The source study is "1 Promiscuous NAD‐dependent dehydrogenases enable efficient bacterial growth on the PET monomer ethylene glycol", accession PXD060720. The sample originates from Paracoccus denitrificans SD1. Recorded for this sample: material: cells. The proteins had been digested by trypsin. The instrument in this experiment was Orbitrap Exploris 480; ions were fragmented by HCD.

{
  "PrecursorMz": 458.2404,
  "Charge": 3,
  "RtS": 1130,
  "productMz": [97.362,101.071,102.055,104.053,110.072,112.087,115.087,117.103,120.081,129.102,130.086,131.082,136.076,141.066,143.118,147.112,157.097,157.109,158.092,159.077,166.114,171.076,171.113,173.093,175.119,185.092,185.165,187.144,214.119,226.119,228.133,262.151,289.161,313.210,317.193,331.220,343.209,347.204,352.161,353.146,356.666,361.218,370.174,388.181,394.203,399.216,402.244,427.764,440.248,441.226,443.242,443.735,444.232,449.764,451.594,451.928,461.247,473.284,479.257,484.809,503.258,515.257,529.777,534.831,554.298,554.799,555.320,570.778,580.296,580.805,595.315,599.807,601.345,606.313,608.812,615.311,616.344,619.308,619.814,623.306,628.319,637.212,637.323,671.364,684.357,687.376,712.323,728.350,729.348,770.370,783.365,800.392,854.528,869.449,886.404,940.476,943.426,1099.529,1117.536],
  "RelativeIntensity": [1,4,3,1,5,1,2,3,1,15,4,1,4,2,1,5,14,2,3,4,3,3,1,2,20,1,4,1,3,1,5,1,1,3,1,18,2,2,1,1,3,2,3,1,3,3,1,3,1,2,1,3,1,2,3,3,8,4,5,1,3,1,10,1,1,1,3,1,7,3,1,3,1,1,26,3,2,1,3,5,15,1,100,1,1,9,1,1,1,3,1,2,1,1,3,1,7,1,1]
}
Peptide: VGGTTAVFGHDRR
Confidence: 99%
Modified residues: none | Explained intensity: 65% | Backbone bonds with an ion: 9 of 12 | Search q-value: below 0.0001
Peak labels: 175.119: y1, 331.220: y2, 166.114: y2^2+, 394.203: y6^2+, 443.735: y7^2+, 479.257: y8^2+, 529.777: y9^2+, 580.296: y10^2+, 608.812: y11^2+, 637.323: y12^2+, 157.097: b2, 214.119: b3, 599.807: b12^2+, 157.109: y1-18, 158.092: y1-17, 313.210: y2-18, 623.306: y5-17, 770.370: y6-17, 940.476: y8-17, 628.319: y12-18^2+, 129.102: a2, 131.082: int. GT-28, 141.066: int. GT-18, 143.118: int. AV-28, 159.077: int. GT, 171.113: int. AV, 173.093: int. TA, 441.226: int. VFGH, 110.072: immonium H, 112.087: immonium R-17, 120.081: immonium F
Looks chimeric with: KDRVDDALNATR, charge 3, m/z 458.58; its peaks: 347.204: y3, 461.247: y4, 729.348: b6, 800.392: b7